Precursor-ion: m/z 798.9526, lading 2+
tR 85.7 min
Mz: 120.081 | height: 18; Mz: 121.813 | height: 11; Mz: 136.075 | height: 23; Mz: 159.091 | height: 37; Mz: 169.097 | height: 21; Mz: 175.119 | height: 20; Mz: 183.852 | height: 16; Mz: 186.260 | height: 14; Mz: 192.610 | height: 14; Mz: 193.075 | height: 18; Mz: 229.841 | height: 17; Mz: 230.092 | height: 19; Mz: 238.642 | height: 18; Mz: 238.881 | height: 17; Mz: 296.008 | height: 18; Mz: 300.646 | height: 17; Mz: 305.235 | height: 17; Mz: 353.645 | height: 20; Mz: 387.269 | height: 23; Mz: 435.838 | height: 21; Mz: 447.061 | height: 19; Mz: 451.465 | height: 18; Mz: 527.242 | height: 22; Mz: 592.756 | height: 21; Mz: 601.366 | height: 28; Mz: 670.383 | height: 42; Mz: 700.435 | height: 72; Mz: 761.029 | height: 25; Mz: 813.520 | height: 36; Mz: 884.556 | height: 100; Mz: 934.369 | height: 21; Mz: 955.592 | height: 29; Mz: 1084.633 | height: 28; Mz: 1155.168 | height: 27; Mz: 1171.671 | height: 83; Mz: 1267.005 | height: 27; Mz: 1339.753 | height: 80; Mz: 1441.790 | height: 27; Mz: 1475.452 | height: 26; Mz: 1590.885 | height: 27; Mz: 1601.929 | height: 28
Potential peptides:
1. SGLPASEAAIVVDIVR 0.99
Modified residues: none | Matched intensity: 50% | Cleavages seen: 10 of 15 | Residues whose order the peaks leave open: S1-L3, P4-A5, V12-D13, I14-V15
Matched peaks: 169.097 int PA, 175.119 y1, 387.269 y3, 527.242 int PASEAA, 601.366 y5, 670.383 y13(2+), 700.435 y6, 813.520 y7, 884.556 y8, 955.592 y9, 1084.633 y10, 1171.671 y11, 1339.753 y13

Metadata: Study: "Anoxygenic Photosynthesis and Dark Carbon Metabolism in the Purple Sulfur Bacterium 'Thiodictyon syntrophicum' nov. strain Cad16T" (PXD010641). Sample species: Candidatus Thiodictyon syntrophicum str. Cad16. Conditions of this sample: strain: Cad16T; genome: GCA_002813775.1; material: cells from in situ dialysis bag culture; medium: autotrophic Pfennig's medium II; setting: Lake Cadagno chemocline, in situ. The enzyme used for digestion was trypsin. The mass spectrometer used was Q Exactive, with HCD as the fragmentation method.